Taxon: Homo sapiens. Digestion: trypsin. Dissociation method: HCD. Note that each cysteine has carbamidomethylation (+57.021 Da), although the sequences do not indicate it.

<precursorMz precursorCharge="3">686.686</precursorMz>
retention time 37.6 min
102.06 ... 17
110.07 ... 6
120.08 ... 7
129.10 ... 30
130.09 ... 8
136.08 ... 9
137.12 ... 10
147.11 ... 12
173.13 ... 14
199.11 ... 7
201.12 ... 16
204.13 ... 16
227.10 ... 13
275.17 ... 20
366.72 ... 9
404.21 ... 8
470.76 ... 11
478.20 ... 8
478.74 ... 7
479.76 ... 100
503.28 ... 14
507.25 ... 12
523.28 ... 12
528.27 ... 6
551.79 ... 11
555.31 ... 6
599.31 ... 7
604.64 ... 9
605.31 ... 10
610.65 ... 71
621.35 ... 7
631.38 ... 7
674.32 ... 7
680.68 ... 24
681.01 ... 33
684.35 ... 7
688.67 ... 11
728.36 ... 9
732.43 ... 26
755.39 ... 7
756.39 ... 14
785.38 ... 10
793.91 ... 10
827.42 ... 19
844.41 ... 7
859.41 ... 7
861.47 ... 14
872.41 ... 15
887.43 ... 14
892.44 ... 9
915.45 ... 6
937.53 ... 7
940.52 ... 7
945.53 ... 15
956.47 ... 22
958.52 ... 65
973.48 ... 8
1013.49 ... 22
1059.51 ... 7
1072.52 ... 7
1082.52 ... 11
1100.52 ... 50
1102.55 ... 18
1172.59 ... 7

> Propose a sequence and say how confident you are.
LDIREEAEGSPETKVEAGK, 0.99

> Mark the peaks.
E immonium (102.06), y1-H2O (129.10), y1-NH3 (130.09), y1 (147.11), internal PE-CO (199.11), a2 (201.12), y2 (204.13), internal PE (227.10), y3 (275.17), y7++ (366.72), y4 (404.21), y9-H2O++ (470.76), b8++ (478.74), y9++ (479.76), y5 (503.28), b9++ (507.25), y10++ (523.28), y11++ (551.79), y17+++ (610.65), y6 (631.38), precursor-H2O+++ (680.68), precursor-NH3+++ (681.01), internal PETKVE (684.35), y7 (732.43), b6 (756.39), b7 (827.42), y8 (861.47), b16++ (892.44), y9-H2O (940.52), b8 (956.47), y9 (958.52), b9 (1013.49), a10 (1072.52), b10-H2O (1082.52), b10 (1100.52)